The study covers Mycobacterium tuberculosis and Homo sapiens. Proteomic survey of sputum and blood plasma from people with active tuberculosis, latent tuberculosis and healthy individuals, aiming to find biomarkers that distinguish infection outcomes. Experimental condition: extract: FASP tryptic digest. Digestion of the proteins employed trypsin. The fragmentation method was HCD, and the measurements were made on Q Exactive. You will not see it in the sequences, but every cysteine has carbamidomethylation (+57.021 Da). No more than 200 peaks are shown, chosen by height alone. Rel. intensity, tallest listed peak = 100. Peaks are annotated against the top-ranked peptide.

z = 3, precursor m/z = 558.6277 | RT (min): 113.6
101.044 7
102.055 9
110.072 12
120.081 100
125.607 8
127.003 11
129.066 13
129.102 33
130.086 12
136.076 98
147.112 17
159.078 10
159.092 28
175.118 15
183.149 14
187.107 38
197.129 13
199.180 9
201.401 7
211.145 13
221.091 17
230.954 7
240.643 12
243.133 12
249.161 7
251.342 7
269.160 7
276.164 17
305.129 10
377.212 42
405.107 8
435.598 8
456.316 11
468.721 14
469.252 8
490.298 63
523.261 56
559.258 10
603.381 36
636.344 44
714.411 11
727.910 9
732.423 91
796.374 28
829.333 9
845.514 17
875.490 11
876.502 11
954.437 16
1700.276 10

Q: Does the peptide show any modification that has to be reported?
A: No, none.

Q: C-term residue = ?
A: The residue is arginine (R).

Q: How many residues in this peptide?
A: Number of residues: 16.

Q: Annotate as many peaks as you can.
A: y1 +R 175.12; y2 +T 276.16; y3 +T 377.21; y4 +L 490.30; y5 +I 603.38; y6 +E 732.42; y7 +I 845.51; b2 +GA 129.07; y6-H2O 714.41; imm E 102.06

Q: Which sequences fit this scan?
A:
1) GAGTNEDALIEILTTR - high, 99%

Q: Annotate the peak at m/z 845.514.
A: The peak at m/z 845.514 is assigned to y7, which represents the last 7 residues (IEILTTR), charge 1+.

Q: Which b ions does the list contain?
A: b2.

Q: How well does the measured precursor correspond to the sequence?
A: m/z (calc) = 558.6283; error = -1.1 ppm.